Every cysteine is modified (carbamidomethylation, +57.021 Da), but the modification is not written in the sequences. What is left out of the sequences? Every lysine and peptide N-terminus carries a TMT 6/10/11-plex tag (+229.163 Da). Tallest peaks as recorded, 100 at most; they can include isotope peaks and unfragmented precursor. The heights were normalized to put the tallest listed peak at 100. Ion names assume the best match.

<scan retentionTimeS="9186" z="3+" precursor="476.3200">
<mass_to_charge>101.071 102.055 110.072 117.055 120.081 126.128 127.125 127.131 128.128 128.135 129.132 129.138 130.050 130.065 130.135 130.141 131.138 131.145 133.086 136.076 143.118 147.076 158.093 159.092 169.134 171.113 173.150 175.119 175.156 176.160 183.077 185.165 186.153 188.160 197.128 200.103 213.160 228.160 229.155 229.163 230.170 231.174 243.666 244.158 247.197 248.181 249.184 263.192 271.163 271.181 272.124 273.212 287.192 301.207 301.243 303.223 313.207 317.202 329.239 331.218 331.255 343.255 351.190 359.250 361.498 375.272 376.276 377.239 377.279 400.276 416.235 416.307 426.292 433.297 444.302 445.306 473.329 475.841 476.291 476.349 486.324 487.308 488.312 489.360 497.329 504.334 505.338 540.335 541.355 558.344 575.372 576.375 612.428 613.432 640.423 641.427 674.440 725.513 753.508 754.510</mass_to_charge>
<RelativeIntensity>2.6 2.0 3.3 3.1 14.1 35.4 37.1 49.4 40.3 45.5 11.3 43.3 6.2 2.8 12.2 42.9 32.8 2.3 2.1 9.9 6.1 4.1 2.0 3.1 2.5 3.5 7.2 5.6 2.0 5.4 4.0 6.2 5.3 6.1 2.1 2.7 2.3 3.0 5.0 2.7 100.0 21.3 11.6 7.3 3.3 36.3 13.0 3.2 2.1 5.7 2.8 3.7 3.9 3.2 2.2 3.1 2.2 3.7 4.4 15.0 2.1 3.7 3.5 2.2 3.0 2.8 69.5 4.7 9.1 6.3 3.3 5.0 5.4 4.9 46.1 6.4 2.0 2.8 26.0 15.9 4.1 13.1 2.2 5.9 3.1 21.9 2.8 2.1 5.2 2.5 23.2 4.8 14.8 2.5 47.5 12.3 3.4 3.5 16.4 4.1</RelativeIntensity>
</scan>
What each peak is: 376.276 y1, 504.334 y2, 575.372 y3, 674.440 y4, 331.218 b1, 444.302 b2, 541.355 b3, 640.423 b4, 753.508 b5, 359.250 y1-NH3, 486.324 y2-H2O, 487.308 y2-NH3, 244.158 y2-NH3(2+), 558.344 y3-NH3, 426.292 b2-H2O, 303.223 a1, 416.307 a2, 612.428 a4, 725.513 a5, 143.118 internal VA-CO, 169.134 internal PV-CO, 171.113 internal VA, 185.165 internal VL-CO, 197.128 internal PV, 200.103 internal AQ, 213.160 internal VL, 101.071 immonium Q, 230.170 tag ion, 126.128 reporter, 127.125 reporter, 127.131 reporter, 128.128 reporter, 128.135 reporter, 129.132 reporter, 129.138 reporter, 130.135 reporter, 130.141 reporter, 131.138 reporter, 131.145 reporter, 231.174 tag ion isotope, 377.279 y1 isotope, 445.306 b2 isotope, 488.312 y2-NH3 isotope, 505.338 y2 isotope, 576.375 y3 isotope, 613.432 a4 isotope, 641.427 b4 isotope, 754.510 b5 isotope
Rank 1: TLPVLVAQK [99%]
Modifications: only the fixed ones; Chemical formula: C61[13C]8H121N13[15N]2O16; Monoisotopic mass: 1425.9325 Da; Precursor mass error: +4.0 ppm; Intensity explained: 75%; Cleavages seen: 8 of 8; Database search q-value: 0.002; Order taken from the database: none

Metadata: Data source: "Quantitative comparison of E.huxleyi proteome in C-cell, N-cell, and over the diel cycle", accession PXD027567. The sample originates from Emiliania huxleyi. Digestion protease: trypsin. Run on Q Exactive HF, fragmented with HCD.